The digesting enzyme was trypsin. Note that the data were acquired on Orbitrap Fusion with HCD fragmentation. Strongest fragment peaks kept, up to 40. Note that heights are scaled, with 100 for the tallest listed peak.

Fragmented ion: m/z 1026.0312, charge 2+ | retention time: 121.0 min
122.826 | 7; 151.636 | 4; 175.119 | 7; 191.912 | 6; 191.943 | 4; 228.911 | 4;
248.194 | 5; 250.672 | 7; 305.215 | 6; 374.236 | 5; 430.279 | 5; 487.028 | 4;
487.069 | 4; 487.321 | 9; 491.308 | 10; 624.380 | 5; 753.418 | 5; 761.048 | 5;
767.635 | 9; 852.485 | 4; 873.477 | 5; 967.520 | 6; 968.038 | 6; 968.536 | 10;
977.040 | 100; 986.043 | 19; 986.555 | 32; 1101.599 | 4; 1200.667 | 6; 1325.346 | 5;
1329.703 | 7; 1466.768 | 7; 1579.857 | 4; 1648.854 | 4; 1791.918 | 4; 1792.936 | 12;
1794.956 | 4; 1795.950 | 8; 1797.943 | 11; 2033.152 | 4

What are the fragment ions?
y1 +R at 175.119, y4 +AAL at 430.279, y8 at 873.477, y9 +I at 986.555, y10 +D at 1101.599, y11 +V at 1200.667, y12 +E at 1329.703, y13 +H at 1466.768, y14 +I at 1579.857, b2-H3PO4 at 487.321, b3-H3PO4 at 624.380, b4-H3PO4 at 753.418, b5-H3PO4 at 852.485, b6-H3PO4 at 967.520, parent-H3PO4++ at 977.040, tag ion at 305.215

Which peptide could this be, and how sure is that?
[TMTpro]-S[Phospho]IHEVDISNLEAALR
Match confidence: very high

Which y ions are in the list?
y1, y4, y8, y9, y10, y11, y12, y13 and y14.

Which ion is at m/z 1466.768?
m/z 1466.768, ion y13, the last 13 residues (HEVDISNLEAALR), charge 1+.